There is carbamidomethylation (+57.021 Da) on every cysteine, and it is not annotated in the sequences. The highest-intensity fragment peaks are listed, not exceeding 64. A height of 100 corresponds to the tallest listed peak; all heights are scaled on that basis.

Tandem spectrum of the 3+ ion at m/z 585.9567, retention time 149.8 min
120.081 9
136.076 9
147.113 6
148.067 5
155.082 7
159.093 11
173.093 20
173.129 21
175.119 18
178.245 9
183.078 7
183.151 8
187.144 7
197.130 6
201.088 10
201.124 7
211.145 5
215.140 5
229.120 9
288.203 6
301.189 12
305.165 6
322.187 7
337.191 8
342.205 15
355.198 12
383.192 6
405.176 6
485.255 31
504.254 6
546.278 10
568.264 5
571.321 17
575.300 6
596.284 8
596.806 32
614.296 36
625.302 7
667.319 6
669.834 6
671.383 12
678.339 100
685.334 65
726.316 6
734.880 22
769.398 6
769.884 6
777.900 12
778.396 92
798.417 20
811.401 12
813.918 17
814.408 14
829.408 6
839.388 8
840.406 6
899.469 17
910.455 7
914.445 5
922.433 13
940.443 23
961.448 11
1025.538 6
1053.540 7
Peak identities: nothing assigned
Candidate sequences: unassigned
Neutral mass: 1754.848 Da

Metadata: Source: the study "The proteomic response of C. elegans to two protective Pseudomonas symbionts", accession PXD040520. The specimen is from Caenorhabditis elegans. Sample details: material: whole body; genotype: wild type; treatment: Pseudomonas lurida MYb11; time: 12 h post L4 (young adult); medium: peptone-free medium plates. The digest was prepared with trypsin. Mass spectrometer Orbitrap Fusion Lumos, fragmentation HCD.